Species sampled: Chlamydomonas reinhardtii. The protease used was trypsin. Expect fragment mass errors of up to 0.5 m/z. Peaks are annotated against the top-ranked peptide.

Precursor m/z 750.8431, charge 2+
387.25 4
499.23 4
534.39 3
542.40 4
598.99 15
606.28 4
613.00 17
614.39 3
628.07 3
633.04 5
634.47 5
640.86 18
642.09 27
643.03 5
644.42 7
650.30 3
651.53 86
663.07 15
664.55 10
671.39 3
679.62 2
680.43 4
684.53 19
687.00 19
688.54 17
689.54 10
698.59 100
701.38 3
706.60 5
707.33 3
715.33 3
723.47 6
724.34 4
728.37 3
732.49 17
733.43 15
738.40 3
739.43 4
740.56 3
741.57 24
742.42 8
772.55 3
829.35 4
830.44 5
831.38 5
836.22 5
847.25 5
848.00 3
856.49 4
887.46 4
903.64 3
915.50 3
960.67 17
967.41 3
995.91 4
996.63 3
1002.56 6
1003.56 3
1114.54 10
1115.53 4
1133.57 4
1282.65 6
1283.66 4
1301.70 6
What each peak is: [(387.25, "y4"), (534.39, "y5"), (671.39, "y6"), (887.46, "y8"), (1002.56, "y9"), (1133.57, "y10"), (1301.70, "y12"), (651.53, "y12++"), (687.00, "y13++"), (499.23, "b6"), (614.39, "b7"), (830.44, "b9"), (967.41, "b10"), (1114.54, "b11"), (1282.65, "b13"), (642.09, "b13++"), (698.59, "b14++"), (1003.56, "y9 isotope")]
ID: GAAPAMDESHFPALS [99%]
PTMs: none | Monoisotopic mass: 1499.6715 Da | Bonds covered: 10 of 14 | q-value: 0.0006 | Source protein: Hyaluronan/mRNA-binding protein domain-containing protein (CHLRE_09g393358v5, A8J087) | Protein positions: 347-361 | Protein's organism: Chlamydomonas reinhardtii | Measured neutral mass: 1499.672 Da